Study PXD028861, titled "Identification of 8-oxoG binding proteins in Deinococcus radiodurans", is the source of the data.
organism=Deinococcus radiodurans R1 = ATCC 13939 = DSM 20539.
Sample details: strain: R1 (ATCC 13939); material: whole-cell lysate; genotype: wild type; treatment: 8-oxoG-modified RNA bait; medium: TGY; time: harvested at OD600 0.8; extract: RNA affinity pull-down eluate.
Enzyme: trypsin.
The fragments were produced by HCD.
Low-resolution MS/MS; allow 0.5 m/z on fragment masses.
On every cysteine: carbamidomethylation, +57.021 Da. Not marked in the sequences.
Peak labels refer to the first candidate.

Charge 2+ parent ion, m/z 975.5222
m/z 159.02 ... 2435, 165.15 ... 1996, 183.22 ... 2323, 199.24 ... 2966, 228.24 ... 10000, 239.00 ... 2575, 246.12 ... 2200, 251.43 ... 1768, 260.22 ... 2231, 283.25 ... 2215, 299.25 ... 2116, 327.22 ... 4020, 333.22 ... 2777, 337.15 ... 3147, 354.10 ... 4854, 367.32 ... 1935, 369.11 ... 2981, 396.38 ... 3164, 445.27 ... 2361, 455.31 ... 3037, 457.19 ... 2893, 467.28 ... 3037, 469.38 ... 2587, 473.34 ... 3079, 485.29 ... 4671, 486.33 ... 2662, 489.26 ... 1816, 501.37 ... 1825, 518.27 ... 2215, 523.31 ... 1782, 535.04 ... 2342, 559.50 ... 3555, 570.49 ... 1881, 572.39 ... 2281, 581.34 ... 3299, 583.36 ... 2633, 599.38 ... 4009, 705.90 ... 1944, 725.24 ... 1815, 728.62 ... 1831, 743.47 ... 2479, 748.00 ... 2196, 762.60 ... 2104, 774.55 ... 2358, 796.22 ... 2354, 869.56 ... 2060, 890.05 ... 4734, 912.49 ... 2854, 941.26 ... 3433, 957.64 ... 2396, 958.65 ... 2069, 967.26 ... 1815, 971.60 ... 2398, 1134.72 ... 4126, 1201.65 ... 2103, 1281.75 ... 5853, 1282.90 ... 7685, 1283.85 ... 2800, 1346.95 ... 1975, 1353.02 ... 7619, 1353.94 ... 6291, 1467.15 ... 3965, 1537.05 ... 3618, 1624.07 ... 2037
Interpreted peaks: 333.22: y3 +DAK, 559.50: y5 +LL, 1134.72: y10, 1281.75: y11 +F, 1353.02: y12 +A, 1537.05: y14 +AI, 1624.07: y15 +S, 228.24: b2 +IN, 327.22: b3 +V, 485.29: b5 +SA, 743.47: y7-H2O, 396.38: b4-H2O, 467.28: b5-H2O, 581.34: b6-NH3, 912.49: b9-H2O, 299.25: a3, 570.49: a6, 1353.94: y12 isotope
Potential peptides: {"INVSAIAFNQMTTLLDAK": "99%"}
Modified residues: none; Monoisotopic mass: 1949.0292 Da; Error: +0.3 ppm; Explained intensity: 38%; Cleavages seen: 9 of 17; Observed mass: 1949.030 Da; Order not shown by the fragments: I1-N2, N9-T13, D16-K18